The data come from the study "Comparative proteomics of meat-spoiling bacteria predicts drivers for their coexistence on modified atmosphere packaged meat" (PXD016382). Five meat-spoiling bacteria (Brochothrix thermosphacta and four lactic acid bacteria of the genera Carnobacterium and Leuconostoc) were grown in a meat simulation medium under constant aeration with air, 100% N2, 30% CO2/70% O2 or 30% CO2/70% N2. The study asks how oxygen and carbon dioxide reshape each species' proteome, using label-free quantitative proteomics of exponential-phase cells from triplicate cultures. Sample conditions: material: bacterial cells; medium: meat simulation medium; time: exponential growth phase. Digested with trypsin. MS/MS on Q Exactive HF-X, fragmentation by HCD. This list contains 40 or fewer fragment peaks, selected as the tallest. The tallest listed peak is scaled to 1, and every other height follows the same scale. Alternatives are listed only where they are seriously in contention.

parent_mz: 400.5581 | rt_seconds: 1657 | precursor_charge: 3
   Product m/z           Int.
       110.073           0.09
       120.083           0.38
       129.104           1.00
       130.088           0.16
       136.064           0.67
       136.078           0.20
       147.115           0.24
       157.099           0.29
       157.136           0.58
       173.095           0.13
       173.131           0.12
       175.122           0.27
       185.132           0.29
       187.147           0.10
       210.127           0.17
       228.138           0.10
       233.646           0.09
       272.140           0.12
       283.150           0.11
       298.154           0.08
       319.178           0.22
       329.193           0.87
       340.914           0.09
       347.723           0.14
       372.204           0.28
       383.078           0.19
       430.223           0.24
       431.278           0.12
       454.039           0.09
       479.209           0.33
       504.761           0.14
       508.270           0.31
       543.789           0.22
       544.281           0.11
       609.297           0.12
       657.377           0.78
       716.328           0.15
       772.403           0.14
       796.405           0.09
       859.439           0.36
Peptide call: LAGVSDPEQKR [near certain]
Modified residues: none; Chemical formula: C50H86N16O18; Calculated monoisotopic mass: 1198.6306 Da; Error: +18.2 ppm; Share of listed intensity explained: 56%; Bond coverage: 7 of 10; Neutral mass: 1198.652 Da; Order taken from the database: G3-V4, P7-E8, Q9-K10
Peak identities: 129.104 (int GV-CO) | 157.099 (int GV) | 157.136 (a2) | 175.122 (y1) | 185.132 (b2) | 228.138 (int AGV) | 329.193 (y5²⁺) | 430.223 (y7²⁺) | 431.278 (y3) | 504.761 (b10-NH3²⁺) | 508.270 (y9²⁺) | 543.789 (y10²⁺) | 657.377 (y5) | 772.403 (y6) | 859.439 (y7)